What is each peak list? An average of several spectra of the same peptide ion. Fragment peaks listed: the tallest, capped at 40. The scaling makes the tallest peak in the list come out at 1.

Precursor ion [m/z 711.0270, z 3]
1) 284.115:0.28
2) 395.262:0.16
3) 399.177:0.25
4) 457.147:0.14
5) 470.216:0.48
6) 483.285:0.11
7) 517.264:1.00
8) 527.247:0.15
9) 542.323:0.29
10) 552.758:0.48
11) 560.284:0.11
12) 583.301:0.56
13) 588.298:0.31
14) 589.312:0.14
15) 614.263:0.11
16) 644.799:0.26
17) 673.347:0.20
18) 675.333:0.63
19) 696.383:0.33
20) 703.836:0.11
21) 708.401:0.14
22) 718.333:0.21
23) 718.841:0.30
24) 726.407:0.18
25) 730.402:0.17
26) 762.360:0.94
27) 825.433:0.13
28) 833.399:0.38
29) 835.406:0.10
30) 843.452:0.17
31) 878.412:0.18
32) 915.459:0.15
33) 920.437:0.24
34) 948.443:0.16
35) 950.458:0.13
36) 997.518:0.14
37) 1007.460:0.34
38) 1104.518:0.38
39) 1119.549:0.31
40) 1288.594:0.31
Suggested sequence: [Acetyl]-ATSPALLFPSPSSASSAPSSAR
Match confidence: near certain
Modifications: acetylation on the N-terminus
Monoisotopic mass: 2130.0593 Da
Matched intensity: 78%
Bonds covered: 14 of 21
Assigned peaks: y5 (517.26) | y6 (588.30) | y7 (675.33) | y8 (762.36) | y9 (833.40) | y10 (920.44) | y11 (1007.46) | y12 (1104.52) | y12²⁺ (552.76) | y14 (1288.59) | y14²⁺ (644.80) | y15²⁺ (718.33) | y19²⁺ (915.46) | b4 (399.18) | b5 (470.22) | b6 (583.30) | b7 (696.38) | b8 (843.45) | y20-NH3²⁺ (950.46) | b3-H2O (284.12) | b8-H2O (825.43) | int PALL (395.26) | int PALLF (542.32) | y15²⁺+i (718.84)

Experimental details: Sampled organism(s): Zea mays. Fragmentation technique: CID.